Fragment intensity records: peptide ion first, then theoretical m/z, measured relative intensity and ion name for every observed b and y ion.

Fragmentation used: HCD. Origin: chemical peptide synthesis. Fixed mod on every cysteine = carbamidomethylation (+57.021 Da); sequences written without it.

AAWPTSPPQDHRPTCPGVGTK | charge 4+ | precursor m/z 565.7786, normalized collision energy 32
143.081:66 <b2>,147.113:67 <y1>,248.160:11 <y2>,279.666:12 <y6^2>,305.182:13 <y3>,329.161:97 <b3>,
410.205:29 <y8^2>,426.214:15 <b4>,458.731:13 <y9^2>,517.256:40 <y14^3>,549.607:81 <y15^3>,558.325:13 <y6>,
578.618:29 <y16^3>,600.614:29 <b16^3>,605.311:100 <y11^2>,612.300:13 <y17^3>,644.651:92 <y18^3>,662.825:36 <y12^2>,
705.334:11 <b20^3>,718.355:36 <y7>,775.381:36 <y14^2>,819.403:25 <y8>,823.907:91 <y15^2>,851.891:51 <b15^2>,
867.423:51 <y16^2>,917.947:22 <y17^2>

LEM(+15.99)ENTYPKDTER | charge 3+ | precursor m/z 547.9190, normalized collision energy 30
175.119:13 <y1>,243.134:35 <b2>,304.162:1 <y2>,324.669:2 <y5^2>,373.196:29 <y6^2>,390.169:4 <b3>,
405.209:20 <y3>,505.251:8 <y8^2>,520.236:18 <y4>,562.273:21 <y9^2>,626.794:34 <y10^2>,633.255:1 <b5>,
648.331:10 <y5>,700.312:97 <y11^2>,734.303:6 <b6>,745.384:100 <y6>,764.833:56 <y12^2>,908.447:21 <y7>,
1009.495:9 <y8>,1123.538:8 <y9>,1252.580:4 <y10>

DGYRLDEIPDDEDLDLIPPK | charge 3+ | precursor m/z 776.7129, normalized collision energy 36
147.113:10 <y1>,171.113:1 <y3^2>,244.166:38 <y2>,336.119:1 <b3>,341.218:100 <y3>,454.302:3 <y4>,
492.220:3 <b4>,605.304:8 <b5>,682.413:2 <y6>,683.840:1 <y12^2>,720.331:26 <b6>,795.497:1 <y7>,
849.374:72 <b7>,910.524:1 <y8>,962.458:30 <b8>,1059.510:1 <b9>,1154.594:2 <y10>,1174.537:4 <b10>,
1269.621:2 <y11>,1289.564:2 <b11>,1418.607:1 <b12>,1533.634:2 <b13>,1761.745:2 <b15>

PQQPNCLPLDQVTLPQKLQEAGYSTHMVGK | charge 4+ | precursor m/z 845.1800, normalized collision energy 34
147.113:19 <y1>,204.134:26 <y2>,226.119:100 <b2>,303.203:17 <y3>,354.177:66 <b3>,434.243:10 <y4>,
565.273:16 <b5>,571.302:19 <y5>,725.304:48 <b6>,759.382:17 <y7>,774.896:11 <y14^2>,838.388:73 <b7>,
887.451:62 <y16^2>,922.445:22 <y8>,979.467:26 <y9>,1050.504:22 <y10>,1051.534:13 <y28^3>,1163.551:21 <b10>,
1165.594:15 <y21^2>,1179.546:15 <y11>,1291.610:17 <b11>,1307.605:15 <y12>,1420.689:16 <y13>

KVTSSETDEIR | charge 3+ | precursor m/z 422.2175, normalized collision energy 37
175.119:61 <y1>,209.126:1 <y3^2>,228.171:8 <b2>,266.640:1 <y4^2>,288.203:100 <y2>,317.164:1 <y5^2>,
329.218:8 <b3>,367.190:1 <b7^2>,416.250:8 <b4>,417.246:70 <y3>,503.282:10 <b5>,532.273:77 <y4>,
632.325:7 <b6>,633.320:48 <y5>,762.363:4 <y6>,848.400:1 <b8>,849.395:1 <y7>

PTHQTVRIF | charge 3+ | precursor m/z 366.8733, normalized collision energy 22
166.086:61 <y1>,168.587:12 <b3^2>,232.616:35 <b4^2>,279.170:3 <y2>,283.140:23 <b5^2>,318.197:11 <y5^2>,
336.167:26 <b3>,382.227:9 <y6^2>,410.725:22 <b7^2>,435.271:41 <y3>,450.756:15 <y7^2>,464.225:5 <b4>,
467.267:38 <b8^2>,501.280:100 <y8^2>,534.340:67 <y4>,565.273:5 <b5>,635.388:76 <y5>,763.446:27 <y6>